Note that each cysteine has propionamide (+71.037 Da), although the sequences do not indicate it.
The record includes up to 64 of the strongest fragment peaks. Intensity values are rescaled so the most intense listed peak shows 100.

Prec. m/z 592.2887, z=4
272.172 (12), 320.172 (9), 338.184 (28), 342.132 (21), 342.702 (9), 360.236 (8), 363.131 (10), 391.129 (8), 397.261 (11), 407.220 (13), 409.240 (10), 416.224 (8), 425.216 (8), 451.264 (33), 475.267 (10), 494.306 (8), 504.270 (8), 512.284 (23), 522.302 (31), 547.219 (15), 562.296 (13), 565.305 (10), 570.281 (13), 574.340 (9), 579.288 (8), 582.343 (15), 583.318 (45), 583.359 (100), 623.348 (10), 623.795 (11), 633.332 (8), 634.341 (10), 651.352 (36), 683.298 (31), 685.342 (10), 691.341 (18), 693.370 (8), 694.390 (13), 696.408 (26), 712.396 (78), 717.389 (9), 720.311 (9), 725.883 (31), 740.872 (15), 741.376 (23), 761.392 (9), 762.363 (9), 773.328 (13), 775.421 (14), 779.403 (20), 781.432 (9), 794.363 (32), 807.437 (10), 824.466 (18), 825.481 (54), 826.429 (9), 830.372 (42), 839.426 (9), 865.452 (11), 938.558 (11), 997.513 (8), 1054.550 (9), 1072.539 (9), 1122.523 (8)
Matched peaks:
320.17	b3-18
338.18	b3
342.13	int PED
391.13	int DCT
397.26	y3
451.26	b4
512.28	y4
522.30	b5
565.31	y5-18
583.32	y5
623.80	y10^2
633.33	b6-18
651.35	b6
696.41	y6
761.39	b7-18
762.36	b7-17
779.40	b7
794.36	y13^2
807.44	y7-17
824.47	y7
1054.55	y9-18
1072.54	y9
Top candidate: SIHLAEQPEDCTM(ox)QLADHIK
Confidence: confident
Next best: n/a
PTMs: oxidation on M13
Theoretical neutral mass: 2365.1042 Da
Mass error: +9.1 ppm
Share of listed intensity explained: 36%
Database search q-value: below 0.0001
Protein's organism: Homo sapiens
Precursor neutral mass: 2365.126 Da

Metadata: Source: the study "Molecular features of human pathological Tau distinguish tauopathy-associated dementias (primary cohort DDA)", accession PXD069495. Derived from Homo sapiens. The sample: material: cerebral cortex; clinical group: chronic traumatic encephalopathy; extract: sarkosyl-insoluble fraction. Proteins were cut into peptides with trypsin. Source instrument: timsTOF Pro.